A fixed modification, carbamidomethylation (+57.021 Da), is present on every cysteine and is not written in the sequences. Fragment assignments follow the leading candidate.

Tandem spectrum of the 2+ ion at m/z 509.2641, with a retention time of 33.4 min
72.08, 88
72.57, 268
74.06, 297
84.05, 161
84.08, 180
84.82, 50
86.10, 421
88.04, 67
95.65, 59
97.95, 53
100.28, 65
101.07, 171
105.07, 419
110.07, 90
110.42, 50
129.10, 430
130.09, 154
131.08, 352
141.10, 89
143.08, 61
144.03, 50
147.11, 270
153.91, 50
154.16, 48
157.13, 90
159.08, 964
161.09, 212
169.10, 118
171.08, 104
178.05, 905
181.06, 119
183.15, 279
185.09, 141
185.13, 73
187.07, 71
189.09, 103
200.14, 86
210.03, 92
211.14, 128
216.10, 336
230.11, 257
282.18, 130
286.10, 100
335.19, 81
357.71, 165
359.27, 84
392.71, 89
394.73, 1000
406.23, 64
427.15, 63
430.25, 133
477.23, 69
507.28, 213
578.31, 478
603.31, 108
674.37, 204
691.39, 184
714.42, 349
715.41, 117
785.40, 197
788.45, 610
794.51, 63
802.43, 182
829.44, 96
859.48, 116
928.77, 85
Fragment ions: 72.08 (Imm-V); 84.05 (Imm-E-H2O); 84.08 (Imm-K-NH3); 86.10 (Imm-L/I); 101.07 (Imm-Q); 129.10 (y_1-H2O); 130.09 (y_1-NH3); 147.11 (y_1); 216.10 (b_2); 392.71 (y_7-H2O^2); 674.37 (y_6); 785.40 (y_7-NH3); 802.43 (y_7)
Call: SQQGEELVK
Match confidence: confident, 98%
Lower-ranked matches: none close
Mods: none
Calculated monoisotopic mass: 1016.5138 Da
Mass error: -0.2 ppm
Cleavages seen: 3 of 8
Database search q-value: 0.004
Precursor neutral mass: 1016.514 Da
Probably mixed in: SAAPLATATSK (2+), giving 159.08 (b_2); 230.11 (b_3); 335.19 (y_3); 406.23 (y_4); 507.28 (y_5); 578.31 (y_6); 691.39 (y_7); 788.45 (y_8); 859.48 (y_9)

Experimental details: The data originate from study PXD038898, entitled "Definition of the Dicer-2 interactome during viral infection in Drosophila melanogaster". Taxon: Drosophila melanogaster. Conditions of this sample: material: whole adult flies; extract: anti-GFP immunoprecipitate. Digestion: trypsin. Spectra from Q Exactive.